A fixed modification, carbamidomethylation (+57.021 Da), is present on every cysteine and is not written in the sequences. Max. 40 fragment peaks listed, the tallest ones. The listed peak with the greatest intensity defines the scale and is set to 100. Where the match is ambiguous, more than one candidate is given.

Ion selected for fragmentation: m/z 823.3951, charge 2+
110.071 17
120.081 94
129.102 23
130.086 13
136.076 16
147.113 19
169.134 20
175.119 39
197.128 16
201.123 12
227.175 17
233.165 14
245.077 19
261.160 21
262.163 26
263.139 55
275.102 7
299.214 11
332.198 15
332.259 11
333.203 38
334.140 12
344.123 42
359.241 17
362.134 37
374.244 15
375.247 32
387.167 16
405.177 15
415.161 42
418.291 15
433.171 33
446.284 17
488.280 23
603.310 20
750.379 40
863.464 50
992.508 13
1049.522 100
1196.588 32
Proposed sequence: QYSAFGELFDEAIR, secure, 99%
Modified residues: none
Chemical formula: C75H108N18O24
Monoisotopic mass: 1644.7784 Da
Intensity explained: 56%
Precursor neutral mass: 1644.776 Da
Annotation: 120.081 = Imm-F | 136.076 = Imm-Y | 175.119 = y1 | 233.165 = internal LF-CO | 245.077 = internal DE | 261.160 = internal LF | 275.102 = b2-NH3 | 334.140 = internal FGE | 359.241 = y3 | 362.134 = b3-NH3 | 405.177 = internal AFGE | 433.171 = b4-NH3 | 488.280 = y4 | 603.310 = y5 | 750.379 = y6 | 863.464 = y7 | 992.508 = y8 | 1049.522 = y9 | 1196.588 = y10

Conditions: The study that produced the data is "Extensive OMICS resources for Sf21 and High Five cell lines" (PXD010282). Species listed for the study: Spodoptera frugiperda and Trichoplusia ni. Conditions of this sample: strain: Sf21; material: cells; extract: tryptic peptides, high pH reversed-phase prefractionated; method: MaxQuant Andromeda peak list, HCD FTMS. The protease here was trypsin. Charge deconvolution was applied to those fragments whose charge was readable.